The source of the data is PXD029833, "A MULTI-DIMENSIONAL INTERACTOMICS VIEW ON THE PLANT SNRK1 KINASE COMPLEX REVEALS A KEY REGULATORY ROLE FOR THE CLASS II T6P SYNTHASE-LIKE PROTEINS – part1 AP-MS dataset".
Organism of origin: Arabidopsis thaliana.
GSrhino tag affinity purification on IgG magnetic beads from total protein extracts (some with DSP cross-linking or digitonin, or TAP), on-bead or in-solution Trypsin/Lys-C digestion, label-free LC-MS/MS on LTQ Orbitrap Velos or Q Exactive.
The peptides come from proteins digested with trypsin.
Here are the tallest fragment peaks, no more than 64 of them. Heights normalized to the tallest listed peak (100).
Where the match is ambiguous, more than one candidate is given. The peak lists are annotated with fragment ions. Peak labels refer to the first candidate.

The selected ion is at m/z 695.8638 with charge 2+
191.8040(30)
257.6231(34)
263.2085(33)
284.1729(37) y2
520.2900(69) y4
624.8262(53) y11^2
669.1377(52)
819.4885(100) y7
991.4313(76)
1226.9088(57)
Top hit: AAEGGWTVVVHHK [90%]
Mods: none
Molecular formula: C63H95N19O17
Theoretical neutral mass: 1389.7153 Da
Intensity explained: 48%
Cleavages seen: 4 of 12
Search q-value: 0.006
Observed mass: 1389.713 Da
Residues the ladder does not order: E3-W6, T7-V9, V10-H11, H12-K13